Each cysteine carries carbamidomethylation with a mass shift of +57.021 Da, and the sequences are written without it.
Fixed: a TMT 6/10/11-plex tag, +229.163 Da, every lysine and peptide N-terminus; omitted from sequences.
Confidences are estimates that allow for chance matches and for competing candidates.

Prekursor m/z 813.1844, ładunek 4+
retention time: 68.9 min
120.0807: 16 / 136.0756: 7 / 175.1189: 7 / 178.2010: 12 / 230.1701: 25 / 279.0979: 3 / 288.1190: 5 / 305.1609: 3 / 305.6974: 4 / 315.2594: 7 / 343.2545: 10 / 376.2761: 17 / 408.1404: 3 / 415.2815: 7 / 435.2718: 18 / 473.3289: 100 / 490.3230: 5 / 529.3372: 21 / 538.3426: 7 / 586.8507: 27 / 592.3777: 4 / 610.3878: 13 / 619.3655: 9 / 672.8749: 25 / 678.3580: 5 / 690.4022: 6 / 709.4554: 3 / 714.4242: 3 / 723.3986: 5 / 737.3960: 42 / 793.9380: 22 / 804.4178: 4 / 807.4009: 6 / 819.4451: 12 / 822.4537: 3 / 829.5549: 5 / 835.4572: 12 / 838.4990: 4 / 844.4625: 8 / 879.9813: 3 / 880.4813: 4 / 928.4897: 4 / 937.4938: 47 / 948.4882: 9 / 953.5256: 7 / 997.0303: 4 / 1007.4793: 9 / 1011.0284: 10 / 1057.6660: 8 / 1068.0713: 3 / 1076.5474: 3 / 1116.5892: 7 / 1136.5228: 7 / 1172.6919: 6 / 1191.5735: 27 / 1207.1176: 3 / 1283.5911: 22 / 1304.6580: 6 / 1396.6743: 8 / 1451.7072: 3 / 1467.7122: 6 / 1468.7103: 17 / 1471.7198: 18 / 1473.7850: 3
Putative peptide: KIEIDN(deam)GDELTADFLYDEVHPK [99%]
Elemental formula: C138[13C]12H232N29[15N]3O47 | Precursor error: +0.7 ppm | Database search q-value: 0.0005 | Protein: Twinfilin-1 (Twf1, Q91YR1) | Taxon: Mus musculus | Residues the ladder does not order: K1-E3, I4-D5, G7-D8
Interpreted peaks: F immonium at 120.0807, Y immonium at 136.0756, tag ion at 230.1701, internal YD at 279.0979, internal TAD at 288.1190, y3++ at 305.6974, y1 at 376.2761, internal YDE at 408.1404, b3++ at 415.2815, y2 at 473.3289, b5++ at 529.3372, b6++ at 586.8507, y3-H2O at 592.3777, y3 at 610.3878, b8++ at 672.8749, y4 at 709.4554, b9++ at 737.3960, b10++ at 793.9380, b3 at 829.5549, b11-H2O++ at 835.4572, y5 at 838.4990, b11++ at 844.4625, b12++ at 879.9813, b12++ M+1 at 880.4813, b13-H2O++ at 928.4897, b13++ at 937.4938, y6 at 953.5256, b14++ at 1011.0284, b5 at 1057.6660, y7 at 1116.5892, b6 at 1172.6919, b9 at 1473.7850

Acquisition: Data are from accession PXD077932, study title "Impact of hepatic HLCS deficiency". The biological material was derived from Mus musculus. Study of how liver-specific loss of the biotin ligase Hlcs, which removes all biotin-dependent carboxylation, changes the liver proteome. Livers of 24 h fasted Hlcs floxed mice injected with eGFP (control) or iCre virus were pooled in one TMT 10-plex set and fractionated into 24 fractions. Experimental condition: run type: fraction series; material: liver; genotype: Hlcs floxed; time: 24 h fasted; tmt mix: eGFP-injected control and iCre-injected Hlcs liver knockout; fraction: 13. Protein cleavage by trypsin. Instrument and fragmentation method: Orbitrap Fusion Lumos, HCD.